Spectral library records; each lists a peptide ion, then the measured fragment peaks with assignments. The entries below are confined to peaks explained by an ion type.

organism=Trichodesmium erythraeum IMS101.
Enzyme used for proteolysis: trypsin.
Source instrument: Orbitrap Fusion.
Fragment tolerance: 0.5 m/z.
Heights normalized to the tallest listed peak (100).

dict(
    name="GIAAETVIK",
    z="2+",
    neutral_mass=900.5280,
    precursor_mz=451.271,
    masses=[143.07, 147.06, 171.06, 260.13, 359.14, 413.64, 460.21, 589.22, 660.29, 731.32],
    heights=[100, 8, 20, 10, 9, 8, 10, 13, 11, 27],
    ann=["a2", "y1", "b2", "y2", "y3", "y8-H2O²⁺", "y4", "y5", "y6", "y7"]
)
Confidence in the match: near certain

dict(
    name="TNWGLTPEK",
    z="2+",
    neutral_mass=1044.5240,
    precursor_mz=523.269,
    masses=[129.06, 147.06, 159.08, 188.06, 199.09, 216.05, 276.14, 373.20, 441.10, 442.11, 474.19, 587.26, 644.28, 645.26, 830.31, 831.37],
    heights=[22, 14, 32, 7, 20, 33, 10, 100, 8, 16, 33, 9, 49, 13, 38, 20],
    ann=["y1-H2O", "y1", "W immonium", "a2", "b2-NH3", "b2", "y2", "y3", "b4-H2O", "b4-NH3", "y4", "y5", "y6", "y6 13C", "y7", "y7 13C"]
)
Confidence in the match: near certain

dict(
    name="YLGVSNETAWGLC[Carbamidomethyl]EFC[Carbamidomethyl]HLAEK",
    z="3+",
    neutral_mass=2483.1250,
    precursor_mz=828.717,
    masses=[136.06, 159.00, 249.10, 258.10, 277.09, 334.15, 347.08, 405.22, 460.11, 468.14, 597.22, 739.22, 757.22, 775.76, 847.19, 904.30, 1017.33, 1033.41, 1067.46, 1193.42, 1194.30, 1363.45, 1364.41, 1549.49],
    heights=[100, 33, 98, 23, 54, 60, 24, 19, 18, 22, 37, 24, 20, 20, 18, 29, 22, 18, 29, 41, 24, 61, 37, 29],
    ann=["Y immonium", "W immonium", "a2", "y2-H2O", "b2", "b3", "y3", "a4", "y4", "b9²⁺", "y5", "y6-H2O", "y6", "y12²⁺", "b8-NH3", "y7", "y17-H2O²⁺", "y8", "y18-NH3²⁺ or y18-H2O²⁺", "y9", "y9 13C", "y11", "y11 13C", "y12"]
)
Confidence in the match: near certain

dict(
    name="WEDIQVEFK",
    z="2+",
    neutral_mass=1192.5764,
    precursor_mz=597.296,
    masses=[147.05, 294.10, 299.05, 414.03, 423.15, 522.22, 650.31, 763.28, 878.35, 1007.43],
    heights=[90, 84, 68, 71, 65, 61, 75, 72, 100, 56],
    ann=["y1", "y2", "b2-NH3", "b3-NH3", "y3", "y4", "y5", "y6", "y7", "y8"]
)
Confidence in the match: near certain